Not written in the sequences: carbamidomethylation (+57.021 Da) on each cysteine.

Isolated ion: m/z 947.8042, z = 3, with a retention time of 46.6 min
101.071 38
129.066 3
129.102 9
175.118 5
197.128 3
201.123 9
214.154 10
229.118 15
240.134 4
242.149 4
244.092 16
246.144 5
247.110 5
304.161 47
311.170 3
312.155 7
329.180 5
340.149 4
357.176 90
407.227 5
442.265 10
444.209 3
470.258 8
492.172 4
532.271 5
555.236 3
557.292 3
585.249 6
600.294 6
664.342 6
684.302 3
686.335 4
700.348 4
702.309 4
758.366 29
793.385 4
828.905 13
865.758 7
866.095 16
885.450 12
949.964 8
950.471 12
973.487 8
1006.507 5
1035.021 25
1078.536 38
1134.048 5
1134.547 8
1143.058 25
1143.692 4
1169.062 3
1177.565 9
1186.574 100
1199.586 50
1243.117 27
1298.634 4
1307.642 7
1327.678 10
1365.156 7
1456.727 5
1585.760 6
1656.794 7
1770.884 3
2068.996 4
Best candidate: LDQISESGLEIAQ[+0.9840]EKPESKPEIDER
Conf.: confident
Not ruled out: -
Chemical formula: C120H197N31O48
Calculated mass: 2840.3927 Da
Mass error: -0.7 ppm
Matched intensity: 85%
Backbone bonds with an ion: 19 of 24
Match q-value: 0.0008
From protein: Spectrin beta chain (LOC116290061, A0A6P8HCV3)
Position in protein: 1375-1399
Measured neutral mass: 2840.391 Da
Peak annotations: 101.071 imm. Q | 175.118 y1 | 201.123 a2 | 214.154 int. QI-28 | 229.118 b2 | 242.149 int. QI | 244.092 int. DQ | 304.161 y2 | 329.180 a3 | 340.149 b3-17 | 357.176 b3 | 442.265 a4 | 444.209 int. DQIS | 470.258 b4 | 532.271 y4 | 557.292 b5 | 600.294 y10^2 | 664.342 y11^2 | 686.335 b6 | 758.366 y6 | 793.385 y13^2 | 828.905 y14^2 | 885.450 y15^2 | 949.964 y16^2 | 950.471 y16^2 isotope | 973.487 y8 | 1006.507 y17^2 | 1035.021 y18^2 | 1078.536 y19^2 | 1134.048 y20-18^2 | 1134.547 y20-17^2 | 1143.058 y20^2 | 1177.565 y21-18^2 | 1186.574 y21^2 | 1199.586 y10 | 1243.117 y22^2 | 1298.634 y23-17^2 | 1327.678 y11 | 1456.727 y12 | 1585.760 y13 | 1656.794 y14

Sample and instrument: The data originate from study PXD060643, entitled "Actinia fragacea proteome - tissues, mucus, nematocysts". Taxon: Actinia fragacea. Sample conditions: material: nematocysts; extract: SDT buffer protein extract, trypsin digest. Digestion enzyme: trypsin. Instrument used: Q Exactive HF.